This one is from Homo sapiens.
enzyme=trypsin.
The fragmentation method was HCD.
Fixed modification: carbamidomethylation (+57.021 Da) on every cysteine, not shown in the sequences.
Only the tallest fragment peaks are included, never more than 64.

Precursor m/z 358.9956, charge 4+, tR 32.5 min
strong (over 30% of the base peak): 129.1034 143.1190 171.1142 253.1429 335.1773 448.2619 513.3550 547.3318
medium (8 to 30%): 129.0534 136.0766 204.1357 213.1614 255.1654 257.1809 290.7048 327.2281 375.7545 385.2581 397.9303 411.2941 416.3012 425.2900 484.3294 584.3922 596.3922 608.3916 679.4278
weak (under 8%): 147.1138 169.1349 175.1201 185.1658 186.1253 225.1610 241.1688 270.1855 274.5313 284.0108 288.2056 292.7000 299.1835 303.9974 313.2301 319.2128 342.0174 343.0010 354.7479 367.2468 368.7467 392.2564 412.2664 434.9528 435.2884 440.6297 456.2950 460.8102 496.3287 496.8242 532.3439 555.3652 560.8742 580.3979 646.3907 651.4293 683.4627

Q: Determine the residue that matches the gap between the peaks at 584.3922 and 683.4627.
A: The difference is 99.0705, which corresponds to valine (V), residue mass 99.0684.

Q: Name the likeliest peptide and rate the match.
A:
* LKAARLPVAPLRK - secure, 99%

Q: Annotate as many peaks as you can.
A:
129.1034 → y1-H2O
147.1138 → y1
225.1610 → b2-NH3
257.1809 → y4^2+
292.7000 → y5^2+
299.1835 → int AAR
327.2281 → b6^2+
367.2468 → b7-NH3^2+
375.7545 → b7^2+
397.9303 → y11^3+
412.2664 → int AARL
416.3012 → y3
425.2900 → b8^2+
440.6297 → y12^3+
460.8102 → b9^2+
496.3287 → y4-NH3
513.3550 → y4
560.8742 → y10^2+
584.3922 → y5
596.3922 → y11^2+
683.4627 → y6

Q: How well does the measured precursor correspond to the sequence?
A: By calculation the m/z is 358.9923, which means an error of +9.1 ppm.

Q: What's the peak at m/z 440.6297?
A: m/z 440.6297 is due to y12^3+, that is, the last 12 residues (KAARLPVAPLRK), charge 3+.